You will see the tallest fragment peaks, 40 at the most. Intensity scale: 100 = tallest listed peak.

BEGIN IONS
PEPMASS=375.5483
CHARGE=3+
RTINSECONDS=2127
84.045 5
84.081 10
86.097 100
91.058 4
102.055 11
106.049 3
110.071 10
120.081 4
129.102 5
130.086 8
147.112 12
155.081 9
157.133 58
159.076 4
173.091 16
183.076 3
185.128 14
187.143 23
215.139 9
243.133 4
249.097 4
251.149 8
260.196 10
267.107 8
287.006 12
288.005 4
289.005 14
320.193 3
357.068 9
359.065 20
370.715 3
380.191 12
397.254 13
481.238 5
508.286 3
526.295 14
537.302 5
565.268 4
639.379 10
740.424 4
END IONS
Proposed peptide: ALEATIEHIK [0.99]
Modified residues: none | Monoisotopic mass: 1123.6237 Da | Precursor error: -0.6 ppm | Neutral mass: 1123.623 Da
Interpreted peaks: [(86.097, "imm(L/I)"), (157.133, "a2"), (187.143, "internal-TI-CO"), (173.091, "internal-AT"), (526.295, "y4"), (185.128, "b2"), (397.254, "y3"), (147.112, "y1"), (380.191, "internal-IEH"), (102.055, "imm(E)"), (110.071, "imm(H)"), (84.081, "imm(K-NH3)"), (260.196, "y2"), (639.379, "y5"), (215.139, "internal-TI"), (155.081, "internal-AT-H2O"), (251.149, "internal-HI"), (130.086, "y1-NH3"), (267.107, "internal-EH"), (84.045, "imm(E-H2O)"), (129.102, "y1-H2O"), (481.238, "internal-TIEH"), (740.424, "y6"), (249.097, "internal-EH-H2O"), (243.133, "internal-LE"), (320.193, "y5++"), (508.286, "y4-H2O"), (370.715, "y6++")]

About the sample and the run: This sample is of Xenopus laevis origin. Protease for the digest: trypsin. Instrument | Q Exactive Plus.